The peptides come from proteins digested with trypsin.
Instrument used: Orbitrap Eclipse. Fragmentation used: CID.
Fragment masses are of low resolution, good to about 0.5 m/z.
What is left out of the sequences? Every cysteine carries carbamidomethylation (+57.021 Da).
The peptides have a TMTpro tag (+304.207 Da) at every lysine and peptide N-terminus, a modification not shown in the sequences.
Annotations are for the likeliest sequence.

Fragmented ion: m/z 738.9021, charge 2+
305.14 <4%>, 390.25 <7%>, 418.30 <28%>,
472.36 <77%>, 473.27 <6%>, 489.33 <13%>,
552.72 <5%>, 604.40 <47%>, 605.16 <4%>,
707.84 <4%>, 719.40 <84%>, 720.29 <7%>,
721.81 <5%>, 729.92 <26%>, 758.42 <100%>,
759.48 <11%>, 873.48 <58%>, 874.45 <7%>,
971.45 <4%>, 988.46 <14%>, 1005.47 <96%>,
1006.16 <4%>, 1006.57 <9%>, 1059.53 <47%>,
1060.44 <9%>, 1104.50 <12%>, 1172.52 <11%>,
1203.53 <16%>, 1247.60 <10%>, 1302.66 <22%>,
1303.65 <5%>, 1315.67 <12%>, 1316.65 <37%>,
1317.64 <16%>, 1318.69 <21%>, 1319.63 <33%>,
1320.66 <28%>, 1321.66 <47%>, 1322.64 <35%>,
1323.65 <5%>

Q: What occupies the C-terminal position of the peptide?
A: Arginine (R).

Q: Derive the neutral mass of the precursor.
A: 1475.790 Da [(m/z − 1.00728) × 2].

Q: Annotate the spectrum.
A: y4 = 472.36 | y8 = 758.42 | y9 +D = 873.48 | y10 +D = 988.46 | y11 +A = 1059.53 | b1 +L = 418.30 | b2 +A = 489.33 | b3 +D = 604.40 | b4 +D = 719.40 | b8 = 1005.47 | b9 +V = 1104.50 | b10 +V = 1203.53 | b11 +V = 1302.66 | y10-17 = 971.45 | a1 = 390.25 | p-18^2 = 729.92 | y4 isotope = 473.27 | b4 isotope = 720.29 | y8 isotope = 759.48 | y9 isotope = 874.45 | y11 isotope = 1060.44 | b11 isotope = 1303.65

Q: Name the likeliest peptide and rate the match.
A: LADDGGGDVVVR
Match probability: 99%

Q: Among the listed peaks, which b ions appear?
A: b1, b2, b3, b4, b8, b9, b10 and b11.

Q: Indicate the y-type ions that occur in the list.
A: y4, y8, y9, y10 and y11.

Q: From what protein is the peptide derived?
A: Alpha-mannosidase (KY5_7387, A0A291QLT5), residues 932 to 943.